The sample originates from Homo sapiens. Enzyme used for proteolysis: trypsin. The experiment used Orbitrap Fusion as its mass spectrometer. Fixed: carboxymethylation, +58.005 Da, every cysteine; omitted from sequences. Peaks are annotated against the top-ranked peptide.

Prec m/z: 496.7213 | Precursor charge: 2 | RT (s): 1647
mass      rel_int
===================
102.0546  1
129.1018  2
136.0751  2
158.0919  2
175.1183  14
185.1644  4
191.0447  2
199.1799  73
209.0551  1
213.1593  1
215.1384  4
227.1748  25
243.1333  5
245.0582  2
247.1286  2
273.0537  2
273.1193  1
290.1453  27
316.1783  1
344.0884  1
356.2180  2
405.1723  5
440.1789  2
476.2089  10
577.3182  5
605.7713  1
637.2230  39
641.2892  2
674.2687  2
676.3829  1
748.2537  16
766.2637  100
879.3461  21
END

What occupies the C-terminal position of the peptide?
R = arginine.

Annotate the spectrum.
102.0546: imm(E)
158.0919: y1-NH3
175.1183: y1
199.1799: a2
215.1384: internal LE-CO
227.1748: b2
243.1333: internal LE
273.1193: y2-NH3
290.1453: y2
356.2180: b3
405.1723: y3
440.1789: y7++
476.2089: y4
637.2230: y5
748.2537: y6-H2O
766.2637: y6
879.3461: y7

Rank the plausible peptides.
LLECADDR (near certain)